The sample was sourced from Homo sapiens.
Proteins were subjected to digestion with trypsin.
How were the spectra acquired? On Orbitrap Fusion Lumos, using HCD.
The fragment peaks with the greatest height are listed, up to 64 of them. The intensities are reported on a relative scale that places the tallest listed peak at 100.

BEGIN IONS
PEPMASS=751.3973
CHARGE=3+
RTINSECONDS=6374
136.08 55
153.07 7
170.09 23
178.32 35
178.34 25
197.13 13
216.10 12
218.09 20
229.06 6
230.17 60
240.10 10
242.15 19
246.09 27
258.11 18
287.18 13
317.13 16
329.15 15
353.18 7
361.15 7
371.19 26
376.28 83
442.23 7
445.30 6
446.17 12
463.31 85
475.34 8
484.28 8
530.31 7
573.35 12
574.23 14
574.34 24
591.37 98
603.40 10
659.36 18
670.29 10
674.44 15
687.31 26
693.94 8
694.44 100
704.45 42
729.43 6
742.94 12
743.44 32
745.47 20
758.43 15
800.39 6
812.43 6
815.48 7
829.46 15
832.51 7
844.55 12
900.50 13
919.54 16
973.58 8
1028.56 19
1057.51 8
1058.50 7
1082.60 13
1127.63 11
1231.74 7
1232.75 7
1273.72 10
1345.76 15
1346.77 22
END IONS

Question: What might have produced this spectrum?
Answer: NMAEQIIQEIYSQIQSK[+229.1629] (99%)

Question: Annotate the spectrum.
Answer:
Y immonium 136.08
int SQ 216.10
a2 218.09
b2-NH3 229.06
whole tag 230.17
int EQ-H2O 240.10
int QI 242.15
b2 246.09
int EQ 258.11
y3-H2O++ 287.18
b3 317.13
int AEQ 329.15
int EQI-H2O 353.18
int EQI 371.19
y1 376.28
int AEQI 442.23
y2-H2O 445.30
b4 446.17
y2 463.31
int EQII 484.28
y3-H2O 573.35
b5 574.23
y3-NH3 574.34
y3 591.37
b6-NH3 670.29
b6 687.31
y4 704.45
b7 800.39
y5-NH3 815.48
y5 832.51
y6 919.54
y7 1082.60

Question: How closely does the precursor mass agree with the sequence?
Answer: Expected m/z 751.3980; deviation -0.9 ppm.

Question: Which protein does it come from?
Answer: Transketolase (TKT, P29401), residues 265 to 281.